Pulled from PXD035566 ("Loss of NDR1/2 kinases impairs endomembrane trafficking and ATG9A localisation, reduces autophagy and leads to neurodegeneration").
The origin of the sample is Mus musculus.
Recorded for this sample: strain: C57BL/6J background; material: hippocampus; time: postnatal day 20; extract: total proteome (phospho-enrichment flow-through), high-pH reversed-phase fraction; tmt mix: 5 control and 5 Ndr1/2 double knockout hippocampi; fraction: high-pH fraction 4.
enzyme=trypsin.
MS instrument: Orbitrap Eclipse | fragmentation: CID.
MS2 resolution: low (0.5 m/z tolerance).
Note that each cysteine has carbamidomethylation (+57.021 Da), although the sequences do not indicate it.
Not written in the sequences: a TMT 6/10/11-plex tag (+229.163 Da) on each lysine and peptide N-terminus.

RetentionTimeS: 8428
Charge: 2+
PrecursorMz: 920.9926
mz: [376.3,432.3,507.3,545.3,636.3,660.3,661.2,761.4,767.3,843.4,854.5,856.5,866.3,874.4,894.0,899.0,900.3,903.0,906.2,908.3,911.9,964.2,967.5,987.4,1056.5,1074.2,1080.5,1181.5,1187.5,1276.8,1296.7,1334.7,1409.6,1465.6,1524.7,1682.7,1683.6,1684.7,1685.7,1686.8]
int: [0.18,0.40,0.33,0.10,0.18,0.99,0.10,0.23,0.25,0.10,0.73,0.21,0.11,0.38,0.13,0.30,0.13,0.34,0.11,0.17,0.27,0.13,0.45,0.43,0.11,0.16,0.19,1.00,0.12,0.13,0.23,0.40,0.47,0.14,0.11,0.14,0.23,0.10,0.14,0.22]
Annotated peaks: y1 (376.3), b2 (432.3), y2 (507.3), b3 (545.3), y3 (636.3), b4 (660.3), b4 iso1 (661.2), b5 (761.4), y4 (767.3), y5 (854.5), b6-18 (856.5), b6 (874.4), precursor-18^2 (911.9), y6 (967.5), b7 (987.4), b8-18 (1056.5), y7 (1080.5), y8 (1181.5), b9-18 (1187.5), y9 (1296.7), b10 (1334.7), y10 (1409.6), b11 (1465.6), y11 (1524.7)
Leading candidate: SDLDTLLSMEMK
Reliability: 99%
PTMs: only the fixed ones | Molecular formula: C73[13C]8H139N15[15N]2O26S2 | Calculated monoisotopic mass: 1839.9728 Da | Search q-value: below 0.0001 | Protein: Engulfment and cell motility protein 2 (Elmo2, Q8BHL5) | Residues: 689-700 | Taxon: Mus musculus | Measured neutral mass: 1839.971 Da